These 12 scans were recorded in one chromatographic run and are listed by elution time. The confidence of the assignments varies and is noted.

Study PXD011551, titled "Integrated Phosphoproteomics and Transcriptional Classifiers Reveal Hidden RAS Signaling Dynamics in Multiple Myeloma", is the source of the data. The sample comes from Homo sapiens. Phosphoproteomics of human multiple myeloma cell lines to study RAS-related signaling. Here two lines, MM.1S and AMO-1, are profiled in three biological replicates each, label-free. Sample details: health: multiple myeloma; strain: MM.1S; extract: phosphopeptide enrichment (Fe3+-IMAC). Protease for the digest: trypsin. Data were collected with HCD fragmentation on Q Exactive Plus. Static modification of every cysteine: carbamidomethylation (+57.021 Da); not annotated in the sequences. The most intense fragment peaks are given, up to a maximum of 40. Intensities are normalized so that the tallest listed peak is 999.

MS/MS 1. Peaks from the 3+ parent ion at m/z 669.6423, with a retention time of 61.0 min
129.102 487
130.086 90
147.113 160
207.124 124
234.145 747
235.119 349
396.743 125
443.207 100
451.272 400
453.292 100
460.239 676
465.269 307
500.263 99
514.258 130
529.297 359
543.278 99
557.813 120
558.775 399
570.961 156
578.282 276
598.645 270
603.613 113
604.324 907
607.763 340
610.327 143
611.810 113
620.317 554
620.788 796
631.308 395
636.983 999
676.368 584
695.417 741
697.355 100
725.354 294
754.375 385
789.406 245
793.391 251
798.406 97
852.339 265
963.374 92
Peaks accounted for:
| m/z | ion |
|---|---|
| 147.113 | y1+ |
| 234.145 | y2+ |
| 460.239 | y4+ |
| 852.339 | y8+ |
| 607.763 | y11++ |
| 793.391 | b6+ |
| 514.258 | b8++ |
| 578.282 | b9++ |
| 129.102 | y1-H2O+ |
| 130.086 | y1-NH3+ |
| 443.207 | y4-NH3+ |
| 543.278 | y5-H3PO4+ |
| 697.355 | y7-H3PO4+ |
| 754.375 | y8-H3PO4+ |
| 963.374 | y9-NH3+ |
| 558.775 | y11-H3PO4++ |
| 453.292 | b4-H3PO4+ |
| 695.417 | b6-H3PO4+ |
| 396.743 | b7-H3PO4++ |
| 465.269 | b8-H3PO4++ |
| 529.297 | b9-H3PO4++ |
| 557.813 | b10-H3PO4++ |
| 725.354 | b13-H3PO4++ |
| 636.983 | prec-H3PO4+++ |
| 207.124 | int PH-CO |
| 235.119 | int PH |
Call: KRVS[Phospho]LEPHQGPGT[Phospho]PESK
Estimated confidence: 99%

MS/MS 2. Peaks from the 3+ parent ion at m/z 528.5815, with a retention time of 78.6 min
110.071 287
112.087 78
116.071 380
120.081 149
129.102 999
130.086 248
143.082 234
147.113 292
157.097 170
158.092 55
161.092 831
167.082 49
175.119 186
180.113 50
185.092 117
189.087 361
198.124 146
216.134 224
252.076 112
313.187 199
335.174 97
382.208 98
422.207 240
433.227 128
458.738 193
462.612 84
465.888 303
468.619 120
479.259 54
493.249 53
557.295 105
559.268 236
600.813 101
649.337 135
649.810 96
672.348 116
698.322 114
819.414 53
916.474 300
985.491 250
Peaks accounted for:
| m/z | ion |
|---|---|
| 147.113 | y1+ |
| 335.174 | y3+ |
| 422.207 | y4+ |
| 559.268 | y5+ |
| 672.348 | y6+ |
| 819.414 | y7+ |
| 916.474 | y8+ |
| 458.738 | y8++ |
| 649.810 | y11++ |
| 698.322 | y12++ |
| 465.888 | y12+++ |
| 189.087 | b2+ |
| 129.102 | y1-H2O+ |
| 130.086 | y1-NH3+ |
| 985.491 | y9-H3PO4+ |
| 493.249 | y9-H3PO4++ |
| 557.295 | y10-H3PO4++ |
| 600.813 | y11-H3PO4++ |
| 649.337 | y12-H3PO4++ |
| 161.092 | a2+ |
| 157.097 | int SP-CO |
| 167.082 | int SP-H2O |
| 185.092 | int SP |
| 198.124 | int SK-H2O |
| 216.134 | int SK |
| 313.187 | int PSK |
| 110.071 | H immonium |
| 120.081 | F immonium |
Call: TSPSKS[Phospho]PFLHSGMK
Estimated confidence: 99%

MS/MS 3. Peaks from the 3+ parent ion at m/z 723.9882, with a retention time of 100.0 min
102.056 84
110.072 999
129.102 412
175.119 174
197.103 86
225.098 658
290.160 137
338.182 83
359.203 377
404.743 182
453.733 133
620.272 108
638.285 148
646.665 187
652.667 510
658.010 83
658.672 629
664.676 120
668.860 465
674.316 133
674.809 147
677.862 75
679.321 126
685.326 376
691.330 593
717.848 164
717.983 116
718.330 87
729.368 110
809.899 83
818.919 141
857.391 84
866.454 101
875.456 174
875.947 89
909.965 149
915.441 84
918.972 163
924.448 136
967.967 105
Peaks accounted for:
| m/z | ion |
|---|---|
| 175.119 | y1+ |
| 359.203 | y3+ |
| 453.733 | y7++ |
| 717.848 | y12++ |
| 225.098 | b2+ |
| 338.182 | b3+ |
| 404.743 | y7-H3PO4++ |
| 668.860 | y12-H3PO4++ |
| 924.448 | y17-H3PO4++ |
| 967.967 | y18-H3PO4++ |
| 638.285 | b7-H3PO4+ |
| 857.391 | b16-H3PO4++ |
| 197.103 | a2+ |
| 691.330 | prec-H3PO4+++ |
| 717.983 | prec-H2O+++ |
| 110.072 | H immonium |
Call: HSLSGSS[Phospho]PGMKDIPRT[Phospho]PSR
Estimated confidence: 55%
Not ruled out: HSLS[Phospho]GSSPGMKDIPRT[Phospho]PSR - 25%; HSLSGS[Phospho]SPGMKDIPRT[Phospho]PSR - 10%

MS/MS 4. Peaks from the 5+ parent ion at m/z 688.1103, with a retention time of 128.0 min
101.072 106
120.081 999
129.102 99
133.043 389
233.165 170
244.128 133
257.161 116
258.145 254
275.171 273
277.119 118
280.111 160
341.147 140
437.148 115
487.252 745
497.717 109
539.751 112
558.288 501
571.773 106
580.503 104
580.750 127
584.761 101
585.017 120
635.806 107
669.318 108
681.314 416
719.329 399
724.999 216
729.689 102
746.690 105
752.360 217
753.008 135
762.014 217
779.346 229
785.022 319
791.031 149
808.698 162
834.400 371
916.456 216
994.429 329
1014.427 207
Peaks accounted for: none made
Call: unidentified

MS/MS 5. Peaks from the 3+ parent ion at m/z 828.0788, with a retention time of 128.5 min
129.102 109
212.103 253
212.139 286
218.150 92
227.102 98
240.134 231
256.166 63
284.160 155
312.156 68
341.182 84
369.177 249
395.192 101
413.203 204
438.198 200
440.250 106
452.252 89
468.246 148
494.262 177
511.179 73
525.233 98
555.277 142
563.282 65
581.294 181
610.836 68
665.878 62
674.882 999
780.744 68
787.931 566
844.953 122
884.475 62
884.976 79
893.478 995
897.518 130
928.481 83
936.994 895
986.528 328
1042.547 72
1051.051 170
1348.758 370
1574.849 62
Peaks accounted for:
| m/z | ion |
|---|---|
| 218.150 | y2+ |
| 897.518 | y8+ |
| 1348.758 | y12+ |
| 674.882 | y12++ |
| 1574.849 | y14+ |
| 787.931 | y14++ |
| 844.953 | y15++ |
| 893.478 | y16++ |
| 936.994 | y17++ |
| 986.528 | y18++ |
| 1051.051 | y19++ |
| 511.179 | b4+ |
| 129.102 | y1-H2O+ |
| 665.878 | y12-H2O++ |
| 884.475 | y16-H2O++ |
| 928.481 | y17-NH3++ |
| 284.160 | b3-H3PO4+ |
| 413.203 | b4-H3PO4+ |
| 212.103 | int PN |
| 227.102 | int PE |
| 438.198 | int PNPE |
| 452.252 | int PPEK |
| 884.976 | y16-H2O++ iso1 |
Call: TS[Phospho]LEVSPNPEPPEKPVRTPEAK
Estimated confidence: 55%
Not ruled out: T[Phospho]SLEVSPNPEPPEKPVRTPEAK - 35%

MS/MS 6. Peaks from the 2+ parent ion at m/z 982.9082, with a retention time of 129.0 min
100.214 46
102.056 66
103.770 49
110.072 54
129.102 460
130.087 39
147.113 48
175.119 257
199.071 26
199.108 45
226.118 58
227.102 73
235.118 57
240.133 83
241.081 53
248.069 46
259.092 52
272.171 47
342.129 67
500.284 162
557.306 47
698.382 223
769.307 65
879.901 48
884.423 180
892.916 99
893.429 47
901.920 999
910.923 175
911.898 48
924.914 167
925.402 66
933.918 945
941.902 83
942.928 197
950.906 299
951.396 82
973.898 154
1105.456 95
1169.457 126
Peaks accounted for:
| m/z | ion |
|---|---|
| 175.119 | y1+ |
| 500.284 | y4+ |
| 698.382 | y6+ |
| 769.307 | b6+ |
| 1169.457 | b10-H3PO4+ |
| 933.918 | prec-H3PO4++ |
| 950.906 | prec-CH4SO++ |
| 973.898 | prec-H2O++ |
Call: MSCFSRPSM[Oxidation]S[Phospho]PTPLDR
Estimated confidence: 70%
Not ruled out: MSCFSRPS[Phospho]M[Oxidation]SPTPLDR - 10%

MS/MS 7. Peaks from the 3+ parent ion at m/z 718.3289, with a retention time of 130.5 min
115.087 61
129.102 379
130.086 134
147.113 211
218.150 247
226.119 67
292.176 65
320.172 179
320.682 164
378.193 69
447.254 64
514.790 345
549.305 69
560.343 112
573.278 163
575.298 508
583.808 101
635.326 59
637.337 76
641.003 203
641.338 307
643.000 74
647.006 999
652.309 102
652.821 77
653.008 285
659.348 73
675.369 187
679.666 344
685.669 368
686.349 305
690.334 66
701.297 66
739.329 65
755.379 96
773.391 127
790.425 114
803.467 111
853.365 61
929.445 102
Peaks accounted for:
| m/z | ion |
|---|---|
| 147.113 | y1+ |
| 218.150 | y2+ |
| 447.254 | y4+ |
| 560.343 | y5+ |
| 675.369 | y6+ |
| 803.467 | y7+ |
| 514.790 | y9++ |
| 320.172 | b2+ |
| 129.102 | y1-H2O+ |
| 130.086 | y1-NH3+ |
| 549.305 | y10-H3PO4++ |
| 573.278 | b5-H3PO4+ |
| 773.391 | b7-H3PO4+ |
| 853.365 | b7-H2O+ |
| 292.176 | a2+ |
| 685.669 | prec-H3PO4+++ |
Call: RYPSS[Phospho]ISSS[Phospho]PQKDLTQAK
Estimated confidence: 45%
Not ruled out: RYPS[Phospho]SISSS[Phospho]PQKDLTQAK - 25%; RYPSSIS[Phospho]SS[Phospho]PQKDLTQAK - 10%; RYPSSISS[Phospho]S[Phospho]PQKDLTQAK - 5%

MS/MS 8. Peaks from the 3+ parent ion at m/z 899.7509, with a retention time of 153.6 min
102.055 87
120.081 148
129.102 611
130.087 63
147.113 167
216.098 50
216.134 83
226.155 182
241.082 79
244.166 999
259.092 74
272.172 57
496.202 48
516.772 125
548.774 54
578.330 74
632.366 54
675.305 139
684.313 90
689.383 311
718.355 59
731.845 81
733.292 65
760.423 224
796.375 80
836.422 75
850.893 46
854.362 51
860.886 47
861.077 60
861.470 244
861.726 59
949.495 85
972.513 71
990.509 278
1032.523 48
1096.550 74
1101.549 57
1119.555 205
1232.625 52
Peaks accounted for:
| m/z | ion |
|---|---|
| 147.113 | y1+ |
| 244.166 | y2+ |
| 632.366 | y6+ |
| 689.383 | y7+ |
| 760.423 | y8+ |
| 861.470 | y9+ |
| 990.509 | y10+ |
| 1119.555 | y11+ |
| 1232.625 | y12+ |
| 216.134 | b2+ |
| 578.330 | b5+ |
| 836.422 | b7+ |
| 949.495 | b8+ |
| 1096.550 | b9+ |
| 548.774 | b9++ |
| 733.292 | b12++ |
| 854.362 | b14++ |
| 129.102 | y1-H2O+ |
| 130.087 | y1-NH3+ |
| 226.155 | y2-H2O+ |
| 972.513 | y10-H2O+ |
| 1101.549 | y11-H2O+ |
| 684.313 | b12-H3PO4++ |
| 216.098 | int AGS |
| 241.082 | int EE-H2O |
| 259.092 | int EE |
| 102.055 | E immonium |
| 120.081 | F immonium |
Call: KSFSKEELM[Oxidation]S[Phospho]SDLEETAGSTSIPK
Estimated confidence: 60%
Not ruled out: KSFSKEELM[Oxidation]SS[Phospho]DLEETAGSTSIPK - 40%

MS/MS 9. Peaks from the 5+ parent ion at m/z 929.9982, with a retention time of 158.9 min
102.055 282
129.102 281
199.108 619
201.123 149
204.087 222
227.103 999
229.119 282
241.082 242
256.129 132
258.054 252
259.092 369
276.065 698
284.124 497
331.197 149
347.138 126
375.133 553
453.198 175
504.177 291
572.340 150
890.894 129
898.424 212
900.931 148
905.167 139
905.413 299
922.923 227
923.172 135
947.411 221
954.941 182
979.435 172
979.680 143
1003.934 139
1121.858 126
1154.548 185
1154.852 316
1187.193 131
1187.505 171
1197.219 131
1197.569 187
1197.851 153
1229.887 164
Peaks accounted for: none made
Call: no reliable match

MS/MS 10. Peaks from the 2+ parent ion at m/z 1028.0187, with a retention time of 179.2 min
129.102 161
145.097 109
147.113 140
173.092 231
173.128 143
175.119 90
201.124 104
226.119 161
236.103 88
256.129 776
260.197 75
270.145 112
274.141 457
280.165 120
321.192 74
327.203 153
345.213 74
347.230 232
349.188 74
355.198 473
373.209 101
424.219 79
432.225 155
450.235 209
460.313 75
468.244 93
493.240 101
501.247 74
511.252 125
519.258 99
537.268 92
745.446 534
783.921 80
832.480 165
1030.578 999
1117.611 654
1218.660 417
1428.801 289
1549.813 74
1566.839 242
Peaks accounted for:
| m/z | ion |
|---|---|
| 147.113 | y1+ |
| 260.197 | y2+ |
| 347.230 | y3+ |
| 460.313 | y4+ |
| 745.446 | y7+ |
| 832.480 | y8+ |
| 1030.578 | y10+ |
| 1117.611 | y11+ |
| 1218.660 | y12+ |
| 1428.801 | y14+ |
| 173.092 | b2+ |
| 274.141 | b3+ |
| 373.209 | b4+ |
| 129.102 | y1-H2O+ |
| 256.129 | b3-H2O+ |
| 355.198 | b4-H2O+ |
| 145.097 | a2+ |
| 345.213 | a4+ |
| 173.128 | int TV-CO |
| 201.124 | int TV |
Call: TATVSS[Phospho]PLTSPTSPSTLSLK
Estimated confidence: 85%
Not ruled out: TATVS[Phospho]SPLTSPTSPSTLSLK - 15%

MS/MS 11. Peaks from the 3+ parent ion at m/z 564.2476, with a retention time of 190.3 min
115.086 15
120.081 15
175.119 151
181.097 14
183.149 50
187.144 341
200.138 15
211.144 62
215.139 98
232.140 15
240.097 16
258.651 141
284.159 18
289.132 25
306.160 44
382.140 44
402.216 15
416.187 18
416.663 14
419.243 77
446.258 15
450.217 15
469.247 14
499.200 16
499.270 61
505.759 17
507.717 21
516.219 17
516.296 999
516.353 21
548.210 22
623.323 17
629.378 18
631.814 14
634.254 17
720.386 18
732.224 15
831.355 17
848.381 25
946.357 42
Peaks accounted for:
| m/z | ion |
|---|---|
| 175.119 | y1+ |
| 306.160 | y2+ |
| 419.243 | y3+ |
| 516.296 | y4+ |
| 258.651 | y4++ |
| 629.378 | y5+ |
| 215.139 | b2+ |
| 382.140 | b3+ |
| 289.132 | y2-NH3+ |
| 402.216 | y3-NH3+ |
| 499.270 | y4-NH3+ |
| 284.159 | b3-H3PO4+ |
| 548.210 | b5-H3PO4+ |
| 187.144 | a2+ |
| 183.149 | int IP-CO |
| 211.144 | int IP |
Call: TIS[Phospho]PS[Phospho]TSNNIPLMR
Estimated confidence: 55%
Not ruled out: TIS[Phospho]PSTS[Phospho]NNIPLMR - 30%; TIS[Phospho]PST[Phospho]SNNIPLMR - 15%

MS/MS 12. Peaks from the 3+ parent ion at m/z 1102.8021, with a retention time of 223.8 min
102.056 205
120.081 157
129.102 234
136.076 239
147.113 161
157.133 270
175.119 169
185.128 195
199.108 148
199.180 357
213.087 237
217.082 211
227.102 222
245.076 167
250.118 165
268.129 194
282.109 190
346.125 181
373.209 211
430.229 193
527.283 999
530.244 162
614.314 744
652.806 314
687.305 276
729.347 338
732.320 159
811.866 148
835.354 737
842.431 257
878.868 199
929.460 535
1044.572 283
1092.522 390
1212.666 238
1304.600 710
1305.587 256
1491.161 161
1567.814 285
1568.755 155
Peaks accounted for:
| m/z | ion |
|---|---|
| 147.113 | y1+ |
| 373.209 | y3+ |
| 430.229 | y4+ |
| 527.283 | y5+ |
| 614.314 | y6+ |
| 729.347 | y7+ |
| 842.431 | y8+ |
| 929.460 | y9+ |
| 1092.522 | y10+ |
| 1304.600 | y12+ |
| 652.806 | y12++ |
| 835.354 | y15++ |
| 878.868 | y16++ |
| 185.128 | b2+ |
| 530.244 | b5+ |
| 129.102 | y1-H2O+ |
| 157.133 | a2+ |
| 199.108 | int PT |
| 213.087 | int PD |
| 217.082 | int SE |
| 227.102 | int PE |
| 346.125 | int SEE |
| 102.056 | E immonium |
| 136.076 | Y immonium |
Call: ALSEEM[Oxidation]ADTLEEGSASPTS[Phospho]PDYSLDSPGPEK
Estimated confidence: 90%
Not ruled out: ALSEEM[Oxidation]ADTLEEGSASPT[Phospho]SPDYSLDSPGPEK - 5%